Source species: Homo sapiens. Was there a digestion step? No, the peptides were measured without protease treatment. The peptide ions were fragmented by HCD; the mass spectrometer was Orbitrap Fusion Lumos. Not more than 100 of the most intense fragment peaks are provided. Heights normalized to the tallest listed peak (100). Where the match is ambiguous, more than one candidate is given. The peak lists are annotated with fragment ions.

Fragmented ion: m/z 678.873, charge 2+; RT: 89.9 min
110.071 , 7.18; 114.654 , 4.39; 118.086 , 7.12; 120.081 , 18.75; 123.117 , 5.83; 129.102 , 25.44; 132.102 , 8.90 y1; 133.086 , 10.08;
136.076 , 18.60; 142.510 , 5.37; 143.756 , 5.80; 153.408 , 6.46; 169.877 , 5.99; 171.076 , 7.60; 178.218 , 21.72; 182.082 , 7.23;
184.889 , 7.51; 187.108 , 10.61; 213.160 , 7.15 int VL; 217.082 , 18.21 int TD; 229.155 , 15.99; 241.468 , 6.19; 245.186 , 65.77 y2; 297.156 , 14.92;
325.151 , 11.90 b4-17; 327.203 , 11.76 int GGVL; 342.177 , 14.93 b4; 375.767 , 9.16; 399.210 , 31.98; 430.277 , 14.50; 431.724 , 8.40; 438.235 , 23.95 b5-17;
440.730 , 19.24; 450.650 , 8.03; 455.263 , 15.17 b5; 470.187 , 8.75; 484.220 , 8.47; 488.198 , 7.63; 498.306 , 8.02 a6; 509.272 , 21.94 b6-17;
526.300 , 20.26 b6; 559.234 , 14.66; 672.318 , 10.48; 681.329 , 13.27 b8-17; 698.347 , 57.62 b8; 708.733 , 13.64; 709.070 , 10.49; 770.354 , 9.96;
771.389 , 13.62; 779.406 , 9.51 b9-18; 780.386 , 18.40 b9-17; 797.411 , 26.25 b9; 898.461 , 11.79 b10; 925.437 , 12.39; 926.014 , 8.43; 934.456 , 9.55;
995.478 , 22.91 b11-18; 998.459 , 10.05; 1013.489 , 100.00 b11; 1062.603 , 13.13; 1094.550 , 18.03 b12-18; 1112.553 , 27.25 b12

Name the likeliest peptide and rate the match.
  QGGVLAGDVTDVLL, 99%

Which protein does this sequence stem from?
Stress-70 protein, mitochondrial (HSPA9, P38646), residues 424 to 437.

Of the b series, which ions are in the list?
b4, b5, b6, b8, b9, b10, b11 and b12.

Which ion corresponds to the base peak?
That peak, m/z 1013.489, is b11: the first 11 residues (QGGVLAGDVTD), charge 1+.